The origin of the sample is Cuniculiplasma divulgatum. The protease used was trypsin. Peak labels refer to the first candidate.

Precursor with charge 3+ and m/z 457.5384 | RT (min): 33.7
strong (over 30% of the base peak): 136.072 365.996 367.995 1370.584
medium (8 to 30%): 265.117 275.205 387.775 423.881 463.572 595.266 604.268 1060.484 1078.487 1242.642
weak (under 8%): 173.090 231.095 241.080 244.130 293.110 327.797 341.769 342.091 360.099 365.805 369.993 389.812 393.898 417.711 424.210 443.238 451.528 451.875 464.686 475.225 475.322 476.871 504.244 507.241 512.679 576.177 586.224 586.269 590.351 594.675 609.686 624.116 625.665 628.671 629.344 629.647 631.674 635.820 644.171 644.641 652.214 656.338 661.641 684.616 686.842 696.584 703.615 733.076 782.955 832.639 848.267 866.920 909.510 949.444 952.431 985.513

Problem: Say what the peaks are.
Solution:
y2	275.205
y4	475.322
y5	590.351
y7 2+	417.711
y8	949.444
y8 2+	475.225
y9	1078.487
y10 2+	604.268
b2	293.110
b5	652.214
y9-H2O	1060.484
y10-H2O 2+	595.266
a2	265.117
prec-H2O 3+	451.528
prec	1370.584

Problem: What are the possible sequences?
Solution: YEEDDEDTVKK
Assignment confidence: 99%
Also possible: none found

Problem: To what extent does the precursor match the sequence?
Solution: The theoretical m/z is 457.5368, which gives an error of +3.5 ppm.

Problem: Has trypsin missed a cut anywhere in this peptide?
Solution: 1 (after K10).

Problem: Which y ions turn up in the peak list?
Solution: y2, y4, y5, y7, y8, y9 and y10.

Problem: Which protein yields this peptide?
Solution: NAD-dependent aldehyde dehydrogenase (CSP5_0374, A0A1N5SVW1), residues 17 to 27; the same sequence is also encoded elsewhere (other genes: 1).